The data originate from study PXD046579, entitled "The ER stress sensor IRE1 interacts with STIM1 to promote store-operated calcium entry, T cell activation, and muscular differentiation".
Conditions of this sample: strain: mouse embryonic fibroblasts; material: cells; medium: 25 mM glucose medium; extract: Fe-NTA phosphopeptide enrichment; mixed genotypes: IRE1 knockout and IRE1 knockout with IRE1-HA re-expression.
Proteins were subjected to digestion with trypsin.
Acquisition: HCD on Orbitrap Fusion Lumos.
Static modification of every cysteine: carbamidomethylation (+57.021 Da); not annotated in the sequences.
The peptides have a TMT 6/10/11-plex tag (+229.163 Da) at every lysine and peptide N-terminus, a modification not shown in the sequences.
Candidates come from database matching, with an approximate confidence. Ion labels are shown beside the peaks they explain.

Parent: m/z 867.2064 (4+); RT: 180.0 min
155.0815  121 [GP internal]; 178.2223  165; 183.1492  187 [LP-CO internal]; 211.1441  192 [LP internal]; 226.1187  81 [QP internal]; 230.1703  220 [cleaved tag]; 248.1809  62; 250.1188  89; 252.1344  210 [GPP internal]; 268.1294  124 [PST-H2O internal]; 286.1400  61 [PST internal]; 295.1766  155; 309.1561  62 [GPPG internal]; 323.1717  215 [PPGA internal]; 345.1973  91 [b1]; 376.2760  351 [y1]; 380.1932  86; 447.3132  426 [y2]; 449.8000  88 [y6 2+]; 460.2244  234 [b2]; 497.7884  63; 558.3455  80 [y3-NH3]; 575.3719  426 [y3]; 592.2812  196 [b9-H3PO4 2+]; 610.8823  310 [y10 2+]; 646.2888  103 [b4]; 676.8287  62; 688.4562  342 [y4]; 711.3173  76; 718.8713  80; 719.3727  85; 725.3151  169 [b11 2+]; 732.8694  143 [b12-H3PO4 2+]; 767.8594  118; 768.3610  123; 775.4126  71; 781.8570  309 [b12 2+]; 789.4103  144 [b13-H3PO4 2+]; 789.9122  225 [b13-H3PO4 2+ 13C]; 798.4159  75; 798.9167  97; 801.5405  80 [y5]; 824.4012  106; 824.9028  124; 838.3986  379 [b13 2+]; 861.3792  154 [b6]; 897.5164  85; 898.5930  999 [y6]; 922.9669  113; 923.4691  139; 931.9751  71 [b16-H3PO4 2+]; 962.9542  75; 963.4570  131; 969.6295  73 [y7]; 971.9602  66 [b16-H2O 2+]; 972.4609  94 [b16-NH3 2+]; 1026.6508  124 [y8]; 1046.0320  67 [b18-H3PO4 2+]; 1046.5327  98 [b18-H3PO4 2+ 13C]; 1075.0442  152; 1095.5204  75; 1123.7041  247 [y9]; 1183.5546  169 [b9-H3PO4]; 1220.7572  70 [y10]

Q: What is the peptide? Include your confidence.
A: {"DDGESQPRS[Phospho]PALLPSTVEGPPGAPLLQAK": "highly likely"}

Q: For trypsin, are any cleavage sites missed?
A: Missed after R8; count 1.

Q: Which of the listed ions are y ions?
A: y1, y2, y3, y4, y5, y6, y7, y8, y9 and y10.

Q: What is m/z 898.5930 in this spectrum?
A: Peak m/z 898.5930 -> y6: the last 6 residues (PLLQAK), charge 1+.